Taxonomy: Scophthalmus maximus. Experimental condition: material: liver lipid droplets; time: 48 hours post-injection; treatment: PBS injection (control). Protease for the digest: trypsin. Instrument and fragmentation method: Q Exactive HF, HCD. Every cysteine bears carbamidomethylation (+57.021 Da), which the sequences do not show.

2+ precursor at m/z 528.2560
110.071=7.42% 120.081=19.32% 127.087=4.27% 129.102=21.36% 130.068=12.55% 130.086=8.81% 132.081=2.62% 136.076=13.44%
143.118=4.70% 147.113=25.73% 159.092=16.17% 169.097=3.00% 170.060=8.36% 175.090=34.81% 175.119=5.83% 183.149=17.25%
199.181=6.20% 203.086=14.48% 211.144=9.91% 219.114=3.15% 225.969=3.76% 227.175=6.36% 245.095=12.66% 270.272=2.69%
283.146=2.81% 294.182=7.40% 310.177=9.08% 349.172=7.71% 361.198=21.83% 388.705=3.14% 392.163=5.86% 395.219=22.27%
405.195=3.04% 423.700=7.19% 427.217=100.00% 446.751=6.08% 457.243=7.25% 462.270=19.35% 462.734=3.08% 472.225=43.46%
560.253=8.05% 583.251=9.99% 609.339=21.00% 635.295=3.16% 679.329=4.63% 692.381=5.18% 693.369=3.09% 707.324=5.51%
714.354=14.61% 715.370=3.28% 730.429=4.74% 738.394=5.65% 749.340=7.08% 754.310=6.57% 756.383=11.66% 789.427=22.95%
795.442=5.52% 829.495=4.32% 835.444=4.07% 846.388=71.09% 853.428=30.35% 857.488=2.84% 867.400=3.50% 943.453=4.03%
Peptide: MAPM(+15.99)FPAFK, probability 99%
Modified residues: oxidation on M4 | Mass error: -0.5 ppm | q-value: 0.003 | Measured neutral mass: 1054.497 Da | Peptide ends: one end was not made by the enzyme | Residues whose order the peaks leave open: P6-A7
What each peak is:
* 120.081 = F immonium
* 129.102 = y1-H2O
* 130.086 = y1-NH3
* 147.113 = y1
* 175.090 = a2
* 203.086 = b2
* 294.182 = y2
* 392.163 = internal PM(+15.99)F
* 395.219 = y7-CH4SO++
* 427.217 = y7++
* 462.270 = y4
* 462.734 = y8++
* 560.253 = internal PM(+15.99)FPA
* 609.339 = y5
* 692.381 = y6-CH4SO
* 707.324 = internal PM(+15.99)FPAF
* 756.383 = y6
* 789.427 = y7-CH4SO
* 853.428 = y7